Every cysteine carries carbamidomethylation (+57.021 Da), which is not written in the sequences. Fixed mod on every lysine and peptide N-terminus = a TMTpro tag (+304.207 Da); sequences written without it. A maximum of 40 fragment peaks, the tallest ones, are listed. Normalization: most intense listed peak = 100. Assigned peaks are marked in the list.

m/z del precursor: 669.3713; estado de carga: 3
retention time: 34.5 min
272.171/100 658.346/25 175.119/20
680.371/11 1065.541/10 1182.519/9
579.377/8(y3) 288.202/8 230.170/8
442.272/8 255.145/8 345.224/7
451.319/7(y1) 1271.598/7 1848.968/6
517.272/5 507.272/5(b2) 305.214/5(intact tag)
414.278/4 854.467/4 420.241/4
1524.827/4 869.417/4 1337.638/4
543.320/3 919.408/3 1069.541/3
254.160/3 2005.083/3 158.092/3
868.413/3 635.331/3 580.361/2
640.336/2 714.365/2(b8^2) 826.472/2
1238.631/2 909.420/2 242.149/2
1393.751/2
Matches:
* SDGNKDSN(+0.98)GAK [unlikely]
* HSELYHELNQK [unlikely]
Neutral mass: 2005.092 Da

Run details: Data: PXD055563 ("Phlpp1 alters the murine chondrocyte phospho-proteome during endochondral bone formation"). Material from Mus musculus was analysed. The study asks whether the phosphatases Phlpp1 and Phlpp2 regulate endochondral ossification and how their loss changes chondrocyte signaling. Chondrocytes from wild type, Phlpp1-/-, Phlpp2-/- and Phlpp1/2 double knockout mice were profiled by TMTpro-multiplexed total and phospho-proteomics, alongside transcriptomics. The sample: material: chondrocytes; extract: total protein (unenriched); fraction: 12. Proteins were digested with trypsin. Data acquired on Orbitrap Fusion Lumos.